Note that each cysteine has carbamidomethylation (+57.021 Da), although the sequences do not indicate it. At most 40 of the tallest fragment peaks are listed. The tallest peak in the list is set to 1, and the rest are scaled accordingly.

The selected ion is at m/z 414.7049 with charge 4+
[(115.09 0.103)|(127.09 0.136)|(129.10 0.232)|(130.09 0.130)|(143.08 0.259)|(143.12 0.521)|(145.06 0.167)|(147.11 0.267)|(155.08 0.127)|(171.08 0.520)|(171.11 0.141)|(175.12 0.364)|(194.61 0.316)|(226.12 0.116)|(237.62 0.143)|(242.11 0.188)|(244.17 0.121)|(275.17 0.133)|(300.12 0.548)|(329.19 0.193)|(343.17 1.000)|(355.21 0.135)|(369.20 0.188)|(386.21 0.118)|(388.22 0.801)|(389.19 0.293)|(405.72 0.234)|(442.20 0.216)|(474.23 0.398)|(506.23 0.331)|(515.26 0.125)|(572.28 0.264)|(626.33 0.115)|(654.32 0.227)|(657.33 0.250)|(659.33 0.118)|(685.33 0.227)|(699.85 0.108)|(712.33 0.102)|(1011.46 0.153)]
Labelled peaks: none
Peptide call: unidentified
Precursor neutral mass: 1654.790 Da

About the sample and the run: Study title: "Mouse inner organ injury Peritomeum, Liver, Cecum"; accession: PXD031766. The biological material was derived from Mus musculus. Experimental condition: strain: C57BL/6J; genotype: wild type; material: peritoneum; site: original labeled patch; treatment: surface matrix labeling with NHS-biotin and distant injury; time: 24 hours post injury; extract: streptavidin pulldown of biotin-labeled matrix. enzyme=trypsin. The spectra come from Q Exactive HF, and fragmentation was by HCD.